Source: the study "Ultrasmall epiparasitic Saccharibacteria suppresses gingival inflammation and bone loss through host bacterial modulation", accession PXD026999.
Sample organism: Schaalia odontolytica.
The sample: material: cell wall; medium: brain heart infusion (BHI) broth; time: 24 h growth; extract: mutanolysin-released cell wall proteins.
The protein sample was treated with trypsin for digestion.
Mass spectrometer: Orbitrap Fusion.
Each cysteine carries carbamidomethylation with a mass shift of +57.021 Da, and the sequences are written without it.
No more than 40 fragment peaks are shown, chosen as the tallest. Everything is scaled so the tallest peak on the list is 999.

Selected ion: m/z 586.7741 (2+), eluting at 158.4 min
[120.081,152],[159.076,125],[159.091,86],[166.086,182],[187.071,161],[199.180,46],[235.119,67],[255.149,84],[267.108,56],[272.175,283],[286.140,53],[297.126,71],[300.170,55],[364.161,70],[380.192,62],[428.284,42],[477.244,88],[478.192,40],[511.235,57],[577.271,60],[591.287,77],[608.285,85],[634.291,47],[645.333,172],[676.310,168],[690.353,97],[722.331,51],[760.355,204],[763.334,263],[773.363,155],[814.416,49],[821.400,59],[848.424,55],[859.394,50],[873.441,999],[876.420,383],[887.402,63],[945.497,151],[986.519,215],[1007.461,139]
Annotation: y1 = 166.086; y2 = 297.126; y5 = 676.310; y6 = 773.363; y7 = 887.402; b2 = 187.071; b3 = 286.140; b6 = 634.291; b7 = 763.334; b8 = 876.420; b9 = 1007.461; b8-NH3 = 859.394; a2 = 159.076; a8 = 848.424; internal PHE = 364.161; internal HEI = 380.192; internal PHEI = 477.244; internal HEIM = 511.235; internal PHEIM = 608.285; immonium F = 120.081
Candidate: DAVNPHEIMF
ID confidence: 0.99
Alternatives: nothing close
Theoretical neutral mass: 1171.5332 Da | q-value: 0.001 | Protein: Signal recognition particle protein (ffh, A0A857AB05) | Organism: Schaalia odontolytica | Neutral mass: 1171.534 Da | Cleavage: one end was not made by the enzyme